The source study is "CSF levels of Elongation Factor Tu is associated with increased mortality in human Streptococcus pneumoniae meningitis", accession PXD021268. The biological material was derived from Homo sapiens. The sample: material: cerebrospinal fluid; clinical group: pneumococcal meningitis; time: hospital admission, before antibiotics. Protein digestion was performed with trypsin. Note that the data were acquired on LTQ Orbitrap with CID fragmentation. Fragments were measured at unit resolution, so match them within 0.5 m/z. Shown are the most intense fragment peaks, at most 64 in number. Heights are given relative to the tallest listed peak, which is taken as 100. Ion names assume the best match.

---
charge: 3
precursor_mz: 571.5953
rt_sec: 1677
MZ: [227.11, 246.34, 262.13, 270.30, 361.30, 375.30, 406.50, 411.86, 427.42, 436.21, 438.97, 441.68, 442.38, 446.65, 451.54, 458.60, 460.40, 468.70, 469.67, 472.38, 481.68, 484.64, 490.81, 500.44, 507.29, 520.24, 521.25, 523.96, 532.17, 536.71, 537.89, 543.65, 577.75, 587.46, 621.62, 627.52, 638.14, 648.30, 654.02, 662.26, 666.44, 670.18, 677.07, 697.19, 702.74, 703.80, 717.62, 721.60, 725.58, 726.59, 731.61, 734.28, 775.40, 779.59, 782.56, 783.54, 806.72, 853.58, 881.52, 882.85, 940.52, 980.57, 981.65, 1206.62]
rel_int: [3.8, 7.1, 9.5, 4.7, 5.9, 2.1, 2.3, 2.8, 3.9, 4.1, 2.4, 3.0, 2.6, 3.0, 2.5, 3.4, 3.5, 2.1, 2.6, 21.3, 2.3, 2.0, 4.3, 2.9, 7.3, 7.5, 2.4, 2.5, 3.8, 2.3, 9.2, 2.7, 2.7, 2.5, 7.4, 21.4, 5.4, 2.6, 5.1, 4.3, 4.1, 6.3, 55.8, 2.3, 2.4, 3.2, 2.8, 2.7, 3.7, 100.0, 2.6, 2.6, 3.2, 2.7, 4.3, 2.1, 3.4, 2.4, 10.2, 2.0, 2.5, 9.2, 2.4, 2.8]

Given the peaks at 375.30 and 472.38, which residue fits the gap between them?
The separation is 97.08, consistent with proline (P) at residue mass 97.05.

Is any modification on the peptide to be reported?
Yes, the peptide has carbamidomethylation on C2.

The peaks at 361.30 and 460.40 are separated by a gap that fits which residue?
Here the gap is 99.10, a match for valine (V) with its residue mass of 99.07.

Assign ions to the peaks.
y2 = 246.34; b2 = 262.13; b3 = 361.30; y3 = 375.30; y7(2+) = 427.42; b4-18 = 442.38; b4 = 460.40; y4 = 472.38; y5 = 587.46; b11(2+) = 621.62; y11(2+) = 627.52; y12(2+) = 677.07; y13(2+) = 726.59; y14(2+) = 806.72; y7 = 853.58; y8 = 940.52

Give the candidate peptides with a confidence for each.
TC[Carbamidomethyl]VVVDVSHEDPEVK - 99%

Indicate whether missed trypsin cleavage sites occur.
There are none.

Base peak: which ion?
m/z: 726.59 | Ion: y13(2+) | Description: the last 13 residues (VVVDVSHEDPEVK), charge 2+

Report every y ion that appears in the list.
y2, y3, y4, y5, y7, y8, y11, y12, y13 and y14.

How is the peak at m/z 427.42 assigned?
For m/z 427.42, the assignment is y7(2+): the last 7 residues (HEDPEVK), charge 2+.